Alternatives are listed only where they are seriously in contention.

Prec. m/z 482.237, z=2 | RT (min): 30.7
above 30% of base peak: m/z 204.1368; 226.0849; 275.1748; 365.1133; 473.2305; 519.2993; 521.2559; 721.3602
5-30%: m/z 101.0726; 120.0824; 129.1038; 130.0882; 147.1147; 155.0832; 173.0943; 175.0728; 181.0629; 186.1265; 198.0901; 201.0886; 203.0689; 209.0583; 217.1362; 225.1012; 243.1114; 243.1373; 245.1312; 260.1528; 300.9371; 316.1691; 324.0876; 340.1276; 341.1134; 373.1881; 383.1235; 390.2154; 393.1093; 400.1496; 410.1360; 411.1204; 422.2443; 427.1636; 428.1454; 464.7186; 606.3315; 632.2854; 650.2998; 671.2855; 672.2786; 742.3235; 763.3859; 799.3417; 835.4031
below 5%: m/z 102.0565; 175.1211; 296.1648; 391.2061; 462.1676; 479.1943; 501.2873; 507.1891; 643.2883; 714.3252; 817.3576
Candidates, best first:
1. QNDSPFAGK (99%)
PTMs: none
Elemental formula: C41H62N12O15
Monoisotopic mass: 962.4458 Da
Intensity explained: 69%
Bonds covered: 8 of 8
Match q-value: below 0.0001
Neutral mass: 962.459 Da
Assignments: a1 at 101.0726, imm F at 120.0824, y1-18 at 129.1038, y1-17 at 130.0882, y1 at 147.1147, DS-28 internal at 175.0728, y2-18 at 186.1265, DS internal at 203.0689, y2 at 204.1368, PF-28 internal at 217.1362, b2-18 at 225.1012, b2-17 at 226.0849, b2 at 243.1114, PF internal at 245.1312, y5^2+ at 260.1528, y3 at 275.1748, PFA internal at 316.1691, b3-18 at 340.1276, b3-17 at 341.1134, y4 at 422.2443, b4-18 at 427.1636, b4-17 at 428.1454, prec-18^2+ at 473.2305, y5 at 519.2993, y6 at 606.3315, b6-18 at 671.2855, y7 at 721.3602, b7-18 at 742.3235, b8-18 at 799.3417, b8 at 817.3576, y8 at 835.4031

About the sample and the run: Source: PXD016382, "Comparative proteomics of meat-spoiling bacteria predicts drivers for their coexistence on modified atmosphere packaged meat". The sample: material: bacterial cells; medium: meat simulation medium; time: exponential growth phase. The proteins were cleaved with trypsin. Spectra from Q Exactive HF-X, fragmentation method HCD.